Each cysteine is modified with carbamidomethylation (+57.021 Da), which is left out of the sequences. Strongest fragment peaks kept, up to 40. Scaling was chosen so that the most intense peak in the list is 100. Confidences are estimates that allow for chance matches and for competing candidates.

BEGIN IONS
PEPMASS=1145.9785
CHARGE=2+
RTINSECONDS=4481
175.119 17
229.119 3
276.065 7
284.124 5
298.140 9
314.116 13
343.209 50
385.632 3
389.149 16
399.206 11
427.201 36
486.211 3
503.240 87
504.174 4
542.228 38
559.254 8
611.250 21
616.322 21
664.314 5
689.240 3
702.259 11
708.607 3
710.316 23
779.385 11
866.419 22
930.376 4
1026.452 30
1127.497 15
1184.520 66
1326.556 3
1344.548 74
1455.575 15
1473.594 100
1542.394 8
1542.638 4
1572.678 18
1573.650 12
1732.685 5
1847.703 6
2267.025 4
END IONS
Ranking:
  CGLLDCVECGTCSYICPAR 99%
Modifications: only the fixed ones
Monoisotopic mass: 2289.9309 Da
Matched intensity: 70%
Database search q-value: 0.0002
Precursor neutral mass: 2289.942 Da
Stretches of unproven order: C1-L4, C6-V7, P17-A18
Peak identities: y1 = 175.12; y3 = 343.21; y4 = 503.24; y5 = 616.32; y6 = 779.39; y7 = 866.42; y8 = 1026.45; y9 = 1127.50; y10 = 1184.52; y11 = 1344.55; y12 = 1473.59; y14 = 1732.69; y15 = 1847.70; b5 = 559.25; y4-NH3 = 486.21; y12-H2O = 1455.58; LD internal = 229.12; DC internal = 276.07; LDC internal = 389.15; DCVE internal = 504.17

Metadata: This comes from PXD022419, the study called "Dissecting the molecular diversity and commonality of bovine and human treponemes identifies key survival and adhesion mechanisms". Proteins were proteolysed with trypsin. Acquisition was done on Q Exactive.